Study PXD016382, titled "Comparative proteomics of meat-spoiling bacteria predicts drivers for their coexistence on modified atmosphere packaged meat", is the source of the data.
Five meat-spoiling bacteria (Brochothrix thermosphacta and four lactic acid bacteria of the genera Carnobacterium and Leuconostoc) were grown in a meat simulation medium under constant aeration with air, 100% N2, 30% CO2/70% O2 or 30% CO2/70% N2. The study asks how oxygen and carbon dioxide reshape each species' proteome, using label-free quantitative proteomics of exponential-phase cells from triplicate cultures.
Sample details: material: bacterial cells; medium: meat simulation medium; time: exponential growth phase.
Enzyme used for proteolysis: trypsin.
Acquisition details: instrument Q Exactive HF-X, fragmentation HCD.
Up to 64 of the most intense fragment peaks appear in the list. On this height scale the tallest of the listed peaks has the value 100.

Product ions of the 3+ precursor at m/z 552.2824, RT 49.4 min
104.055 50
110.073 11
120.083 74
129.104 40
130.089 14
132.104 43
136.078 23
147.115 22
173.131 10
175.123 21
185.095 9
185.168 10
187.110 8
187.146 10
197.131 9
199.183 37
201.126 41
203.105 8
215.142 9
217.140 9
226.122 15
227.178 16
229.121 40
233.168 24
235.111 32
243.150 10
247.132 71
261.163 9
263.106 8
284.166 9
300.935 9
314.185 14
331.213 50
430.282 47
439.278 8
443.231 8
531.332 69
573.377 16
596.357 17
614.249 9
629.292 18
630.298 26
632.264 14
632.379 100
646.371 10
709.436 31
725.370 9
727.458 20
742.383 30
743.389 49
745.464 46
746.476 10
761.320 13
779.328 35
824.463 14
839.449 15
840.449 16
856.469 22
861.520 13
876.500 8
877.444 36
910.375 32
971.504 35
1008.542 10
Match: DKEDGSFMLTTVGVR
Confidence in the match: 99%
Modifications: none
Chemical formula: C70H115N19O25S
Calculated monoisotopic mass: 1653.8032 Da
Mass error: +13.4 ppm
Matched intensity: 40%
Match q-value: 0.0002
Protein: endopeptidase La (RAK27_16835, A0AAW9K6K3)
Precursor neutral mass: 1653.825 Da
Order not shown by the fragments: D1-S6, G13-V14
Peak identities: 632.379: y6; 120.083: imm. F; 531.332: y5; 104.055: imm. M; 331.213: y3; 430.282: y4; 745.464: y7; 779.328: b7; 910.375: b8; 175.123: y1; 727.458: y7-H2O; 226.122: b2-H2O; 632.264: b6; 314.185: y3-NH3; 761.320: b7-H2O; 614.249: b6-H2O; 876.500: y8